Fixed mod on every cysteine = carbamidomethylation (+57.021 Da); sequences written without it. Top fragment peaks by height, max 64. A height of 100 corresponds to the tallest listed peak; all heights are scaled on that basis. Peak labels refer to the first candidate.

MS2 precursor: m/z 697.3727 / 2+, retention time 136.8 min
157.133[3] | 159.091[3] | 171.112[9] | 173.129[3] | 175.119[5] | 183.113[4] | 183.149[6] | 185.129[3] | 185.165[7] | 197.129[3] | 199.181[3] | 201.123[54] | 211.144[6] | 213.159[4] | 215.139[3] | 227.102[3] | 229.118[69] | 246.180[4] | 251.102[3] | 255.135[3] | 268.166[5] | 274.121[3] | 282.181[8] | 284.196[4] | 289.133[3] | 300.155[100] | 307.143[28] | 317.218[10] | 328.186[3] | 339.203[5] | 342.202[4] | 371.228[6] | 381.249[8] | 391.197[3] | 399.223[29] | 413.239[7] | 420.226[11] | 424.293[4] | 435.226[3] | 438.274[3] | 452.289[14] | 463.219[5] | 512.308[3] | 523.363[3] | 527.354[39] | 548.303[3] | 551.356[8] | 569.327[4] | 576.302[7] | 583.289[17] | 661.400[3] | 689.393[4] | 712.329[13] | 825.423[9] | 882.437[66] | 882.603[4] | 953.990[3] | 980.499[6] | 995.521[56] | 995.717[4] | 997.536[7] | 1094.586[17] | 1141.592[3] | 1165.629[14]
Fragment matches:
ion	m/z
internal-LA-28	157.133
internal-AV	171.112
internal-LA	185.129
internal-VL-28	185.165
a2	201.123
internal-VL	213.159
b2	229.118
internal-LC	274.121
internal-LAV	284.196
y2-18	289.133
b3	300.155
y2	307.143
a4	371.228
b4	399.223
internal-LGLE	413.239
y3	420.226
internal-GLEY	463.219
b5	512.308
b6	569.327
y4	583.289
y5	712.329
y6	825.423
y7	882.437
y8	995.521
y9	1094.586
y10	1165.629
Sequence: DLAVLGLEYLCK
ID confidence: firm
Modified residues: only the fixed ones
Chemical formula: C63H104N14O19S
Precursor mass error: -1.0 ppm
Bonds covered: 9 of 11
Protein match: tRNA (guanine(26)-N(2)/guanine(27)-N(2))-dimethyltransferase (trm1, O67010)
Residues: 37-48
Precursor neutral mass: 1392.731 Da
Order not shown by the fragments: D1-L2, C11-K12

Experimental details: Derived from Aquifex aeolicus. Conditions of this sample: strain: VF5; material: cells; medium: SME mineral medium with H2/CO2 and thiosulfate; time: late exponential phase; extract: soluble fraction. Proteins were cut into peptides with trypsin. Fragmentation by HCD; spectra measured on Q Exactive.